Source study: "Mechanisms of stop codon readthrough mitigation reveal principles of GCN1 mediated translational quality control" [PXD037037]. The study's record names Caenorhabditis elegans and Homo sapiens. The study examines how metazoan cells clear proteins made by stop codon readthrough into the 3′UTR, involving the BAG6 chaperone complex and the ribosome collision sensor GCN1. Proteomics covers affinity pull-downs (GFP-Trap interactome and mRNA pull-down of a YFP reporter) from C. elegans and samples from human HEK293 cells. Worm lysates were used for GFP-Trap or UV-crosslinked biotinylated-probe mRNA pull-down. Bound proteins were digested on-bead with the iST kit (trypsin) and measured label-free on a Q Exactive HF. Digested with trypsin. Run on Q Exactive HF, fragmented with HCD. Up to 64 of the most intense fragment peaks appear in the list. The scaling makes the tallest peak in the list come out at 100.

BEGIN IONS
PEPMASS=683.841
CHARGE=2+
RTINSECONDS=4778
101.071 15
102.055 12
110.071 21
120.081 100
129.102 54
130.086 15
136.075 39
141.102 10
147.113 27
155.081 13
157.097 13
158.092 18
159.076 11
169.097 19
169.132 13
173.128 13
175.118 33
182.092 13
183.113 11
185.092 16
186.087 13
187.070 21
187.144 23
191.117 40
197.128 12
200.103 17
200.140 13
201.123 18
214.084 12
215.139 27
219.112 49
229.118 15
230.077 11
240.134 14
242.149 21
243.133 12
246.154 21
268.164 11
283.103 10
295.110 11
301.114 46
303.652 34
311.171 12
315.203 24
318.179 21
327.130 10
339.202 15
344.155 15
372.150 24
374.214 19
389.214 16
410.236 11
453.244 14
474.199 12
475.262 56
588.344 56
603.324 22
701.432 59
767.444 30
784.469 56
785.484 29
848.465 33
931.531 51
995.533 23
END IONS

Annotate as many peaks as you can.
175.118 → y1
246.154 → y2
374.214 → y3
475.262 → y4
588.344 → y5
701.432 → y6
848.465 → y7
995.533 → y8
187.070 → b2
301.114 → b3
372.150 → b4
158.092 → y1-NH3
784.469 → y7-CH4SO
931.531 → y8-CH4SO
283.103 → b3-H2O
159.076 → a2
344.155 → a4
101.071 → immonium Q
120.081 → immonium F

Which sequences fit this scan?
  ADNAFM[Oxidation]LLTQAR (confidence 0.99)

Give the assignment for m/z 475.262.
m/z 475.262 = y4; the last 4 residues (TQAR), charge 1+.

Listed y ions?
y1, y2, y3, y4, y5, y6, y7 and y8.

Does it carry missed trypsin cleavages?
None present.